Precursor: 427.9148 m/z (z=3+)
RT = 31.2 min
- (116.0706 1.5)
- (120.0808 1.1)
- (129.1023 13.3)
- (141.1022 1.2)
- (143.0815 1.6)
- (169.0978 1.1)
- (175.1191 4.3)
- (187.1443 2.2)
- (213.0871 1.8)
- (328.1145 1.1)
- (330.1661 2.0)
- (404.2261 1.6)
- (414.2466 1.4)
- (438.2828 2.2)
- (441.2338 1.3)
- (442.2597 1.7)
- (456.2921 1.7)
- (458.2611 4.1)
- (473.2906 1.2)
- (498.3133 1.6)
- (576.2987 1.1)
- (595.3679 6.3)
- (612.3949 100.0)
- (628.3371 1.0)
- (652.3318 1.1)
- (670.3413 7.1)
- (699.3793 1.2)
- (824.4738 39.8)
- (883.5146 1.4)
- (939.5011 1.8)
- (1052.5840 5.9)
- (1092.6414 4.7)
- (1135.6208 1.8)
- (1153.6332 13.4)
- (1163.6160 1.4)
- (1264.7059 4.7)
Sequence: KTLDPDPAIRR (near certain, 99%)
Elemental formula: C55H96N18O17 | Calculated mass: 1280.7201 Da | Precursor mass error: +1.9 ppm | Precursor neutral mass: 1280.723 Da | Order not shown by the fragments: P5-D6, P7-R10
Assignments:
- (116.0706 1.5) "?"
- (120.0808 1.1) "?"
- (129.1023 13.3) "?"
- (141.1022 1.2) "int. PA-CO"
- (143.0815 1.6) "?"
- (169.0978 1.1) "int. PA"
- (175.1191 4.3) "y1"
- (187.1443 2.2) "?"
- (213.0871 1.8) "int. DP"
- (328.1145 1.1) "int. DPD"
- (330.1661 2.0) "int. TLD"
- (404.2261 1.6) "y7-NH3^2"
- (414.2466 1.4) "?"
- (438.2828 2.2) "int. PAIR"
- (441.2338 1.3) "b4-NH3"
- (442.2597 1.7) "?"
- (456.2921 1.7) "?"
- (458.2611 4.1) "b4"
- (473.2906 1.2) "?"
- (498.3133 1.6) "y4-NH3"
- (576.2987 1.1) "?"
- (595.3679 6.3) "y5-NH3"
- (612.3949 100.0) "y5"
- (628.3371 1.0) "?"
- (652.3318 1.1) "b6-H2O"
- (670.3413 7.1) "b6"
- (699.3793 1.2) "?"
- (824.4738 39.8) "y7"
- (883.5146 1.4) "?"
- (939.5011 1.8) "y8"
- (1052.5840 5.9) "y9"
- (1092.6414 4.7) "?"
- (1135.6208 1.8) "y10-H2O"
- (1153.6332 13.4) "y10"
- (1163.6160 1.4) "?"
- (1264.7059 4.7) "?"

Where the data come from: Material from Homo sapiens was analysed. Sample details: material: primary tumor tissue (colon); clinical group: colorectal adenocarcinoma; extract: HLA class I peptides (W6/32 immunoprecipitation). No protease was used to prepare these peptides. The instrument was Orbitrap Ascend.